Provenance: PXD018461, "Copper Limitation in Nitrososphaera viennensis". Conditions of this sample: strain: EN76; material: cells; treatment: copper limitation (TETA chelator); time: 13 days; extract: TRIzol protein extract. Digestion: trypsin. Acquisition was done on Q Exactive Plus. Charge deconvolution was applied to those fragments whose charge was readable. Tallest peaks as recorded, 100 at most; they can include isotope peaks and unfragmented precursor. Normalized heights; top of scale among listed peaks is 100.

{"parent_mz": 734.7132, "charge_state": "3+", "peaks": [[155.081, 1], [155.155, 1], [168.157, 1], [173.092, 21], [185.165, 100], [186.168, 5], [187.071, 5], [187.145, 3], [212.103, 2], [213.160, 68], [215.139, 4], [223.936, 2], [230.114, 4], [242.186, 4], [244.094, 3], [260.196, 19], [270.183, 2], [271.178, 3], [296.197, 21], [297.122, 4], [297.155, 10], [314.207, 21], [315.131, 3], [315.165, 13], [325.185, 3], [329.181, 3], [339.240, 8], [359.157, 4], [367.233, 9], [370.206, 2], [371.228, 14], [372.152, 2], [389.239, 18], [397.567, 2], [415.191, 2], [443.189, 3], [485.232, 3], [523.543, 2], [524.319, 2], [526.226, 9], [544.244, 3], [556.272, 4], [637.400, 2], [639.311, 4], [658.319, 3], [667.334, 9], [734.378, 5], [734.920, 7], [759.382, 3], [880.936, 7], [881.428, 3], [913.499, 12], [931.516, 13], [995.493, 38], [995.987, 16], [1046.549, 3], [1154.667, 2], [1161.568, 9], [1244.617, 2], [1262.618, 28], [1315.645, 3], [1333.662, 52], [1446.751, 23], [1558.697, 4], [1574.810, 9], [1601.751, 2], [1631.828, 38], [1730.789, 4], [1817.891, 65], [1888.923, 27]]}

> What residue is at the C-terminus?
Lysine, written K.

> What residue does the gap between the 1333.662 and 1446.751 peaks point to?
The two peaks differ by 113.089; this matches leucine or isoleucine (L/I), residue mass 113.084.

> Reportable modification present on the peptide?
No.

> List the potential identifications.
VLTAGEGGAIATDDSRLADELK (prob. 99%)

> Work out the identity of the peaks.
y2 (260.196), y3 (389.239), y8 (931.516), y9 (1046.549), y10 (1161.568), y11 (1262.618), y12 (1333.662), y12^2+ (667.334), y13 (1446.751), y15 (1574.810), y16 (1631.828), y17^2+ (880.936), y18 (1817.891), y19 (1888.923), y20^2+ (995.493), b2 (213.160), b3 (314.207), y2-H2O (242.186), y3-H2O (371.228), y8-H2O (913.499), y11-H2O (1244.617), y12-H2O (1315.645), y12-H2O^2+ (658.319), b3-H2O (296.197), b4-H2O (367.233), a2 (185.165), int. TA-H2O (155.081), int. TA (173.092), int. GE (187.071), int. LT-CO (187.145), int. TAG-H2O (212.103), int. LT (215.139), int. TAG (230.114), int. GEG (244.094), int. AGEG (315.131), int. TAGE (359.157), a2 M+1 (186.168), y20^2+ M+1 (995.987)